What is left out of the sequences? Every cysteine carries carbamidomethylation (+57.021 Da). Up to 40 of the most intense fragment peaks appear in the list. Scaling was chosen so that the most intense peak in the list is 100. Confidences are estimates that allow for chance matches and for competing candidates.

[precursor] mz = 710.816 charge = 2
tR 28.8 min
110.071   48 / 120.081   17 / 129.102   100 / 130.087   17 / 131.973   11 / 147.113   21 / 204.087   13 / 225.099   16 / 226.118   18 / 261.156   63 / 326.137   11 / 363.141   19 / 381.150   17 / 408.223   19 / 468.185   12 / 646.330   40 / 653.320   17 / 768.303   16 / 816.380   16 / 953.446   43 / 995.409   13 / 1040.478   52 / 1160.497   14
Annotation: 110.071 -> immonium H; 120.081 -> immonium F; 129.102 -> y1-18; 130.087 -> y1-17; 147.113 -> y1; 225.099 -> int(HS); 261.156 -> y2; 363.141 -> b3-18; 381.150 -> b3; 408.223 -> y3; 468.185 -> b4; 653.320 -> y6; 768.303 -> b6; 816.380 -> y7; 953.446 -> y8; 995.409 -> b9-18; 1040.478 -> y9
ID: NEHSHYSSAFNK (prob. 0.99)
PTMs: none
Chemical formula: C61H85N19O21
Share of listed intensity explained: 83%
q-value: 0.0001
Order not shown by the fragments: N1-H3, S7-A9

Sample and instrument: Proteolytic enzyme: trypsin. MS used: Q Exactive Plus.